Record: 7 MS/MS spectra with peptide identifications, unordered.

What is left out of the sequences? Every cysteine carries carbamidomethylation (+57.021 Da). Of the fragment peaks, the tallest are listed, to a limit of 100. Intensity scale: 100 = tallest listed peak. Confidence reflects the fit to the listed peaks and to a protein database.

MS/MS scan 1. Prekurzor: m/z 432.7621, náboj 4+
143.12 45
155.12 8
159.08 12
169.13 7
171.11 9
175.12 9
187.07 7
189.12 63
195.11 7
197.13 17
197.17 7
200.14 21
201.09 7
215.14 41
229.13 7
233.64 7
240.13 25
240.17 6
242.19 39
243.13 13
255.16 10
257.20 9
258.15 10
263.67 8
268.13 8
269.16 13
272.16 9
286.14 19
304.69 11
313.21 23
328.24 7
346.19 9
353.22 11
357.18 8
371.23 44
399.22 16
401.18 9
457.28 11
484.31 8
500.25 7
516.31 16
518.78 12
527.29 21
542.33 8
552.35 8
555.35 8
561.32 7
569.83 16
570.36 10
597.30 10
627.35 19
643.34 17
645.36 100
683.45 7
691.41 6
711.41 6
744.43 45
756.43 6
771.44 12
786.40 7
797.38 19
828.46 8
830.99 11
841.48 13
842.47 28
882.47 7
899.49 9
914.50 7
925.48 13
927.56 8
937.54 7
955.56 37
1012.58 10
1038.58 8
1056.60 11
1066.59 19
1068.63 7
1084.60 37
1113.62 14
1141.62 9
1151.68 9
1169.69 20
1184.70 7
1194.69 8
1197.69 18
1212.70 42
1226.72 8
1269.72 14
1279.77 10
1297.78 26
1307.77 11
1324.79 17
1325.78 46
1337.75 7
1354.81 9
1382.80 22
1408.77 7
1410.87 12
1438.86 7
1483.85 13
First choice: IKEIAKKAKDAEITGL (confidence 0.99)
Theoretical neutral mass: 1727.0193 Da
Fragment annotation:
  189.12 y2
  1325.78 b12
  371.23 b3
  242.19 b2
  1297.78 a12
  1410.87 a13
  353.22 b3-18
  1307.77 b12-18
  272.16 y3-18
  171.11 y2-18
  1226.72 y12-18
  555.35 b5
  484.31 b4
  1438.86 b13
  683.45 b6

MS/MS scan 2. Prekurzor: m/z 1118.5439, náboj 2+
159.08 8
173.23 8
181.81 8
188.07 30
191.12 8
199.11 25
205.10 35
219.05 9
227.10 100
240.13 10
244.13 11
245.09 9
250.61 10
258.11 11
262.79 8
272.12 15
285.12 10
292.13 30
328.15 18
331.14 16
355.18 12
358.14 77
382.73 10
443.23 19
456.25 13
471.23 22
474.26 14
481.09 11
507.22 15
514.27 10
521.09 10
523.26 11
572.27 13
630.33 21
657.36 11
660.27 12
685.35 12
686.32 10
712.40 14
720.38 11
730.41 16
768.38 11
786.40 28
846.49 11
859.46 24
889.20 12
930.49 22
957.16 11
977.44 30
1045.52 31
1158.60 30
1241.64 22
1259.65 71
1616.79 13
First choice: TTSLAKQEADLTPEMIASGSW (confidence 0.99)
Theoretical neutral mass: 2235.0729 Da
Fragment annotation:
  227.10 internal PE
  358.14 internal PEM
  1259.65 b12
  205.10 y1
  1045.52 b10
  977.44 y9
  1158.60 b11
  292.13 y2
  199.11 internal TP
  859.46 b8
  930.49 b9
  1241.64 b12-18
  471.23 internal PEMI
  630.33 b12^2+
  328.15 internal TPE
  331.14 y3-18
  730.41 b7
  507.22 y5
  272.12 b3-18
  474.26 b5
  712.40 b7-18
  456.25 b5-18
  1616.79 b15
  523.26 b10^2+
  258.11 internal QE
  159.08 internal AS

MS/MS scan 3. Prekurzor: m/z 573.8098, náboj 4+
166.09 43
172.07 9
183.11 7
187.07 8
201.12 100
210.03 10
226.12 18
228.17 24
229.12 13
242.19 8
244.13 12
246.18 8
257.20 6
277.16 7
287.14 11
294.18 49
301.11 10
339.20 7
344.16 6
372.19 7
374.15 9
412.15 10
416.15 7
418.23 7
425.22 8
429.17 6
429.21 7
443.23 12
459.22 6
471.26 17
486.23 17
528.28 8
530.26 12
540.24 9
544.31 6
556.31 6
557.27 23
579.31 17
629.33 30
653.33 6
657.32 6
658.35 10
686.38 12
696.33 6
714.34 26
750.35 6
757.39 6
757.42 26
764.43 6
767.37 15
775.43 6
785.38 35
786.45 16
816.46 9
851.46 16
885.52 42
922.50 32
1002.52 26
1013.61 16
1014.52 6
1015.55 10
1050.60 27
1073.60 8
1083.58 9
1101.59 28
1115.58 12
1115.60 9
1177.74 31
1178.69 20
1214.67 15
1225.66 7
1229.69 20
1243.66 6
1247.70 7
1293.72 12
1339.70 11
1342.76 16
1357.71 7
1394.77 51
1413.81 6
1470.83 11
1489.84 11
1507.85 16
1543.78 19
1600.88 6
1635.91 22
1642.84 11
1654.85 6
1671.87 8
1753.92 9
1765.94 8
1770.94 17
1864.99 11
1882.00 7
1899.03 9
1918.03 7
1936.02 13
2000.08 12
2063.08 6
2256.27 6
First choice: DLKNGEGALTDKKASGKADVKF (confidence 0.99)
Theoretical neutral mass: 2291.2121 Da
Fragment annotation:
  201.12 a2
  1394.77 y13
  294.18 y2
  166.09 y1
  785.38 b8
  922.50 y9
  629.33 a6
  1050.60 y10
  714.34 b7
  228.17 internal VK
  1635.91 y16
  1178.69 y11
  579.31 y5
  471.26 b4
  851.46 y8
  1507.85 y14
  767.37 b8-18
  1936.02 y19
  229.12 b2
  244.13 internal DK
  1293.72 y12
  1489.84 y14-18
  301.11 internal NGE
  172.07 internal NG
  528.28 b5
  187.07 internal GE
  242.19 internal LK
  372.19 internal GKAD
  277.16 y2-17
  429.21 internal KNGE
  339.20 b3-18
  257.20 internal KK
  764.43 y7
  657.32 b6
  696.33 b7-18
  757.39 a8

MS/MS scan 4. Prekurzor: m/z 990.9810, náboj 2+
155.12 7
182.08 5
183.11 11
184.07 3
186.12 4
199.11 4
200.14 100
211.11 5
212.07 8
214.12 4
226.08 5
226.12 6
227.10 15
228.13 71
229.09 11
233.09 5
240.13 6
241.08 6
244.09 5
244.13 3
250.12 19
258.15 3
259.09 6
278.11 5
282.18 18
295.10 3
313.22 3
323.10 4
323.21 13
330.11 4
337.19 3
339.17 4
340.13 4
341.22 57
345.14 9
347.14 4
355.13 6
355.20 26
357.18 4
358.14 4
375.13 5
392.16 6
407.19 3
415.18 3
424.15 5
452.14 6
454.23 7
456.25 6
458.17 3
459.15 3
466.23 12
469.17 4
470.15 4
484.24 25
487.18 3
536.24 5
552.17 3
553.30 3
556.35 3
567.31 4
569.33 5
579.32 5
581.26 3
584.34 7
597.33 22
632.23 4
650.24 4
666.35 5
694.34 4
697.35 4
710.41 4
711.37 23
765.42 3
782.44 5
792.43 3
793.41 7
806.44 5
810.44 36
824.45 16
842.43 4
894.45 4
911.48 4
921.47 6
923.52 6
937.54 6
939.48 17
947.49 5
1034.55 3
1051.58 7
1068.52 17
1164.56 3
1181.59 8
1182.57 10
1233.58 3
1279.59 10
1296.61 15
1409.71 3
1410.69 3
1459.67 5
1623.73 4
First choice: NLLPEKEINVEENNYY (confidence 0.99)
Theoretical neutral mass: 1979.9476 Da
Fragment annotation:
  200.14 a2
  228.13 b2
  341.22 b3
  355.20 internal PEK
  484.24 internal PEKE
  711.37 internal PEKEIN
  597.33 internal PEKEI
  824.45 b7
  323.21 b3-18
  345.14 y2
  1051.58 b9
  392.16 internal NNY
  937.54 b8
  456.25 internal EINV
  182.08 y1
  211.11 b2-17
  806.44 b7-18
  1623.73 y13-17
  358.14 internal ENN
  567.31 b5
  340.13 internal ENN-18
  357.18 internal EIN
  339.17 internal EIN-18
  487.18 internal EENN
  337.19 internal PEK-18
  313.22 a3
  1034.55 b9-17

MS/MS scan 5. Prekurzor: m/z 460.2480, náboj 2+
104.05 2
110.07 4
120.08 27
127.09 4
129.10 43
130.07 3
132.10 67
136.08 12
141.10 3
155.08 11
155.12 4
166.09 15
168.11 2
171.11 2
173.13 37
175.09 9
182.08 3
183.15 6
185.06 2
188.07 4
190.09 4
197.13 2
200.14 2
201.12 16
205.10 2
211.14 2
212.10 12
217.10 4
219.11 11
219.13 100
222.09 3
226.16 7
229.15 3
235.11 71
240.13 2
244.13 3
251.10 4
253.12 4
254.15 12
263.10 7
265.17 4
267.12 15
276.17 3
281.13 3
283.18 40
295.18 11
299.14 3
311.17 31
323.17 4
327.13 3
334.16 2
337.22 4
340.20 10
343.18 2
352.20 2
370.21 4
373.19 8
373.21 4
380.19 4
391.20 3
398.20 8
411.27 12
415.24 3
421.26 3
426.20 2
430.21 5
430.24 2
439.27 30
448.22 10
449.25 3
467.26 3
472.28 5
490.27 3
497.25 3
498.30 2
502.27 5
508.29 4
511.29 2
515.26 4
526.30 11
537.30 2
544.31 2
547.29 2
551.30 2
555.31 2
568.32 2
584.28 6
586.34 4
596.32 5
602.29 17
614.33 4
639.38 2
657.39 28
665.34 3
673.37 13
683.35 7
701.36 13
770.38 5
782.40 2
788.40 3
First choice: DFKGPGVSL (confidence 0.99)
Theoretical neutral mass: 918.4811 Da
Fragment annotation:
  219.13 y2
  235.11 a2
  132.10 y1
  283.18 internal KGP
  311.17 internal GPGV
  657.39 y7
  120.08 F immonium
  602.29 b6
  201.12 y2-18
  701.36 b7
  673.37 a7
  254.15 internal PGV
  212.10 internal GPG
  155.08 internal GP
  448.22 b4
  340.20 internal KGPG
  373.19 b3-18
  263.10 b2
  683.35 b7-18
  584.28 b6-18
  472.28 y5
  430.21 b4-18
  770.38 b8-18
  127.09 internal GP-28
  244.13 internal GVS
  391.20 b3
  788.40 b8
  276.17 internal FK
  511.29 y6-18
  639.38 y7-18

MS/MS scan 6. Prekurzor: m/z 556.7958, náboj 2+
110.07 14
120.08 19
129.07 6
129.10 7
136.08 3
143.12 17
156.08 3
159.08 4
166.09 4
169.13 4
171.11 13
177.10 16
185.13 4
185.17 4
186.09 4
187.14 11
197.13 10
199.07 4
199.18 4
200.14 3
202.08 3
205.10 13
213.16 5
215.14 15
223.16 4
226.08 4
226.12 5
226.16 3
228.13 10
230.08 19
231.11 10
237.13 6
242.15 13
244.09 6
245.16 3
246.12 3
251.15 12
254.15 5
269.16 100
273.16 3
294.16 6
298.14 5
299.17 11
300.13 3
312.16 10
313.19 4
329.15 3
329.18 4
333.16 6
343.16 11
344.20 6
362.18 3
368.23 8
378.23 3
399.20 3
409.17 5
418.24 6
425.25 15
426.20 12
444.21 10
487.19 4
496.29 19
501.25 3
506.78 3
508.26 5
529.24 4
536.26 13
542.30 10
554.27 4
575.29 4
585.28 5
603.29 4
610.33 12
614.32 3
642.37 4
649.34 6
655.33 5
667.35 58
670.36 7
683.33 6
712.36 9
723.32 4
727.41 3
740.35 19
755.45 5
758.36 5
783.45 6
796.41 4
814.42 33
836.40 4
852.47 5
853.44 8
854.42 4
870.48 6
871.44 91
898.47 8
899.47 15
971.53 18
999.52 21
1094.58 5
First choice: AGIGFGNAGVHL (confidence 0.99)
Theoretical neutral mass: 1111.5774 Da
Fragment annotation:
  269.16 y2
  871.44 y9
  667.35 y7
  814.42 y8
  120.08 F immonium
  496.29 y5
  143.12 internal GI-28
  177.10 internal GF-28
  425.25 y4
  110.07 H immonium
  171.11 internal GI
  205.10 internal GF
  242.15 b3
  610.33 y6
  251.15 y2-18
  299.17 b4
  228.13 internal GIG
  368.23 y3
  129.07 b2
  294.16 internal GVH
  237.13 internal VH
  854.42 y9-17
  186.09 internal NA
  300.13 internal GNAG
  399.20 y8-17^2+

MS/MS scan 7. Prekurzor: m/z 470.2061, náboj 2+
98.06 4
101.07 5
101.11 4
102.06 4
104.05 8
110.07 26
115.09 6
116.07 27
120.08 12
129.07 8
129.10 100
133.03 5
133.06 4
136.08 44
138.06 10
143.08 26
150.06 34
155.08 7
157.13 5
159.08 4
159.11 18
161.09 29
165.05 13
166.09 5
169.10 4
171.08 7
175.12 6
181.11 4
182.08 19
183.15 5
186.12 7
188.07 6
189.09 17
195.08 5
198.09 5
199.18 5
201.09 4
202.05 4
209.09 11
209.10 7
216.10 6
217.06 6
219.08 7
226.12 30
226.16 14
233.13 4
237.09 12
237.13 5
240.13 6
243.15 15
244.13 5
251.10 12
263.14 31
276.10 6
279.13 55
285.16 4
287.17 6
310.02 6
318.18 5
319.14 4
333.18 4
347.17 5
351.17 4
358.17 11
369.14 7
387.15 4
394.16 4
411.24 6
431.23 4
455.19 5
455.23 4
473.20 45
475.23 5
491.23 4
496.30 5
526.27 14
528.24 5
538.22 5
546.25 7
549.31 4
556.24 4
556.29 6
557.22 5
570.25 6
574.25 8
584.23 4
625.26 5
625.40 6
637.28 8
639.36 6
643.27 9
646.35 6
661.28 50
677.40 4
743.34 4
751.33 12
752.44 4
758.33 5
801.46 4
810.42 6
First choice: STNKDDPY (confidence 0.99)
Theoretical neutral mass: 938.3981 Da
Fragment annotation:
  279.13 y2
  661.28 b6
  473.20 internal NKDD
  136.08 Y immonium
  161.09 a2
  182.08 y1
  189.09 b2
  751.33 y6
  358.17 internal NKD
  643.27 b6-18
  637.28 y5
  546.25 b5
  171.08 b2-18
  528.24 b5-18
  758.33 b7
  431.23 b4
  101.11 K immonium
  394.16 y3

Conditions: The biological source of the sample is Caenorhabditis elegans. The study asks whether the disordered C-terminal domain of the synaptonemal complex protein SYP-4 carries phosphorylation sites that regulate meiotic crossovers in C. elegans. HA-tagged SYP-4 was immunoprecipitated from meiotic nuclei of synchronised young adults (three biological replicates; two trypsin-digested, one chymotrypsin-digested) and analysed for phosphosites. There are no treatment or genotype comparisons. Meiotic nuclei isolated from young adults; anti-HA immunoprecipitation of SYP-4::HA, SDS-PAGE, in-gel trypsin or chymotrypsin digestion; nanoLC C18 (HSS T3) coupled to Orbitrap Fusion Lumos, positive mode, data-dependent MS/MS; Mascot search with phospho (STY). The peptides come from proteins digested with chymotrypsin.